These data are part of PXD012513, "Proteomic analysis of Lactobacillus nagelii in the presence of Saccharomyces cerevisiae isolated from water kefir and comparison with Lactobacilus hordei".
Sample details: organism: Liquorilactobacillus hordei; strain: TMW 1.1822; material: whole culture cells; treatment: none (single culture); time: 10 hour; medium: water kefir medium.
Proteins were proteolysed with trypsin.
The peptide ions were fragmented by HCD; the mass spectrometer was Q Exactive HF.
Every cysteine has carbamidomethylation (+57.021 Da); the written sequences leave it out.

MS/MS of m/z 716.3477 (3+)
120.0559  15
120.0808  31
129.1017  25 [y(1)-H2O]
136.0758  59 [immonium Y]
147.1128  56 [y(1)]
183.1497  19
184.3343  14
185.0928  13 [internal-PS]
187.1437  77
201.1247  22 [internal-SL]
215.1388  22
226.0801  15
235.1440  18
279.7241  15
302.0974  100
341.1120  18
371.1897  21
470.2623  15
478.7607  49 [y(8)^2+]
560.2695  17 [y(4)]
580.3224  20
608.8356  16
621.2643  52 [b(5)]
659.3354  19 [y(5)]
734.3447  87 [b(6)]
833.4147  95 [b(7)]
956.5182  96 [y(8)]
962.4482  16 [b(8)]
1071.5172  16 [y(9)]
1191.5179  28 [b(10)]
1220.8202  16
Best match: GRDYELVENDPSLVSYYK, probability 0.99
Modifications: none
Precursor error: -0.3 ppm
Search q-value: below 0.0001
Protein match: Deoxynucleoside kinase (BSQ49_00210, A0A3Q8CBT7)
Position in protein: 159-176
Taxon: Liquorilactobacillus hordei